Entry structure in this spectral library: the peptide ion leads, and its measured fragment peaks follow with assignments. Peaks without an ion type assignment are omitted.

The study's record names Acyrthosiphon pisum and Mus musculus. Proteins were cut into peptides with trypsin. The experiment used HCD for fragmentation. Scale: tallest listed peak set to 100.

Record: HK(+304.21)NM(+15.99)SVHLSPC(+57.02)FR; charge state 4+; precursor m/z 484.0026
110.071 100 immonium H
120.081 8 immonium F
175.119 13 y1
258.091 4 internal PC(+57.02)
285.688 6 b2++
290.139 5 y4++
305.215 11 whole tag
450.738 6 b5-H2O++
459.743 6 b5++
482.218 6 y3
500.272 8 b6-H2O++
509.277 12 b6++
562.245 5 y4-NH3
577.807 7 b7++
579.271 35 y4
666.303 35 y5
779.387 18 y6
916.446 8 y7
Probability correct: 0.99

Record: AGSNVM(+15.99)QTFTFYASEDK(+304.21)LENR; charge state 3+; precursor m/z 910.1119
120.081 29 immonium F
136.076 20 immonium Y
175.119 30 y1
202.082 35 internal SN
276.101 28 internal M(+15.99)Q
289.162 44 y2
312.130 28 b4-H2O
330.141 33 b4
401.214 30 a5
412.183 28 b5-NH3
429.209 38 b5
482.299 39 y5++
647.850 37 y8++
683.368 47 y9++
764.900 62 y10++
838.434 73 y11++
888.958 95 y12++
962.493 100 y13++
963.590 41 y5
1013.016 96 y14++
1068.039 24 y15-H2O++
1068.534 55 y15-NH3++
1077.046 49 y15++
1118.564 61 y16-CH4SO++
1150.564 29 y16++
1294.692 46 y8
1365.729 61 y9
1528.793 50 y10
1675.861 31 y11
1776.911 23 y12
Probability correct: 0.99

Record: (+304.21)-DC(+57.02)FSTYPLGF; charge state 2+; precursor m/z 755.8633
120.081 50 immonium F
136.076 92 immonium Y
166.086 14 y1
171.113 5 internal LG
183.149 100 internal PL-CO
211.144 51 internal PL
223.108 13 y2
268.166 23 internal PLG
336.192 10 y3
420.242 22 b1
433.245 39 y4
552.277 5 a2
580.272 49 b2
699.346 16 a3
727.340 41 b3
786.378 7 a4
796.362 24 b4-H2O
814.372 39 b4
887.425 19 a5
897.409 100 b5-H2O
915.420 67 b5
1050.489 28 a6
1060.473 23 b6-H2O
1078.484 28 b6
Probability correct: 0.99